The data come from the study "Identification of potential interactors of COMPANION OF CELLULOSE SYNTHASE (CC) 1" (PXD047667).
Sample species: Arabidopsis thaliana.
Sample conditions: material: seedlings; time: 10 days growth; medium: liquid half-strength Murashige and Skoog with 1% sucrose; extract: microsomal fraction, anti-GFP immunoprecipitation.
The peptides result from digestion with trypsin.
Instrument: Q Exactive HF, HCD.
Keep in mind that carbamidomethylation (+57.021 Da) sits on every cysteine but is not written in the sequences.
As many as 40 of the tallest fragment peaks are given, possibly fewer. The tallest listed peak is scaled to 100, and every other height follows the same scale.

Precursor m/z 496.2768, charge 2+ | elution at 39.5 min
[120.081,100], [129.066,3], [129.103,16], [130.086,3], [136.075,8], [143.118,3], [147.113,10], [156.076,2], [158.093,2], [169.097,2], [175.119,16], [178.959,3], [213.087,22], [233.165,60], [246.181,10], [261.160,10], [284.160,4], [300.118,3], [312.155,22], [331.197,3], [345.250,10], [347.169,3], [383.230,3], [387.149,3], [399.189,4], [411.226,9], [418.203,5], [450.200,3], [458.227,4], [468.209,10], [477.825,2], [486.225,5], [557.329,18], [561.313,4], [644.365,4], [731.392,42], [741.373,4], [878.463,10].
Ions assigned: 147.113 (y1), 246.181 (y2), 345.250 (y3), 557.329 (y5), 644.365 (y6), 731.392 (y7), 878.463 (y8), 261.160 (b2), 129.103 (y1-18), 130.086 (y1-17), 233.165 (a2), 213.087 (internal PD), 300.118 (internal SPD), 312.155 (internal PDV), 387.149 (internal SSPD), 399.189 (internal SPDV), 411.226 (internal PDVV), 120.081 (imm(F))
Sequence: LFSSPDVVK, 99%
PTMs: none | Formula: C46H74N10O14 | Matched intensity: 80% | Precursor neutral mass: 990.539 Da | Termini: one end was not made by the enzyme | Order taken from the database: P5-D6